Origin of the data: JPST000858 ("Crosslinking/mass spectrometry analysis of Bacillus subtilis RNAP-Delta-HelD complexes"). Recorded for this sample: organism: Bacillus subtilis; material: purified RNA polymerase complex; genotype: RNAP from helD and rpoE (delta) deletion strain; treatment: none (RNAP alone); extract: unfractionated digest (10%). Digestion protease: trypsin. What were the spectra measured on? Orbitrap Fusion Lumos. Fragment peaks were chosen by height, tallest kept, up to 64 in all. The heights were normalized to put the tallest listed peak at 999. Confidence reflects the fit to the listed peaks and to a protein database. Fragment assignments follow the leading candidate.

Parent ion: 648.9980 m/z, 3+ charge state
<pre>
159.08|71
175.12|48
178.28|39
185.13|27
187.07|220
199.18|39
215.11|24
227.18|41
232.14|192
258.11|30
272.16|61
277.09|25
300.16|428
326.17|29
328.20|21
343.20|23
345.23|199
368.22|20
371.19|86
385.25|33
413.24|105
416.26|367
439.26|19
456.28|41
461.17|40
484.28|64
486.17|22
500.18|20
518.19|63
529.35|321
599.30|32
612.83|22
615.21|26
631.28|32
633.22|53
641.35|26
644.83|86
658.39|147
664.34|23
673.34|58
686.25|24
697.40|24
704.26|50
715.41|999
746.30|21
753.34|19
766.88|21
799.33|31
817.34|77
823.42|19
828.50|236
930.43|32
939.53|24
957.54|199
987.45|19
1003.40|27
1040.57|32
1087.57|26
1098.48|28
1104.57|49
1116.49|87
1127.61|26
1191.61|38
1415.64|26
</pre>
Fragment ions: 175.12: y1; 232.14: y2; 345.23: y3; 416.26: y4; 529.35: y5; 658.39: y6; 715.41: y7; 828.50: y8; 957.54: y9; 1104.57: y10; 1191.61: y11; 644.83: y12²⁺; 673.34: y13²⁺; 187.07: b2; 300.16: b3; 413.24: b4; 484.28: b5; 599.30: b6; 987.45: b10; 1116.49: b11; 1415.64: b14; 215.11: y2-NH3; 328.20: y3-NH3; 697.40: y7-H2O; 939.53: y9-H2O; 1040.57: y10-CH4SO; 1127.61: y11-CH4SO; 612.83: y12-CH4SO²⁺; 641.35: y13-CH4SO²⁺; 664.34: y13-H2O²⁺; 1098.48: b11-H2O; 159.08: a2; 272.16: a3; 385.25: a4; 456.28: a5; 185.13: int LA; 199.18: int IL-CO; 227.18: int IL; 277.09: int M[Oxidation]E; 371.19: int GELA; 461.17: int PSM[Oxidation]E; 631.28: int PSM[Oxidation]ELG
Candidate sequences:
1) GEILADGPSM[Oxidation]ELGELALGR picked at isotope +1 [90%]
Calculated monoisotopic mass: 1942.9670 Da; Matched intensity: 87%; Precursor neutral mass: 1943.972 Da (M+1 peak); Residues the ladder does not order: G1-E2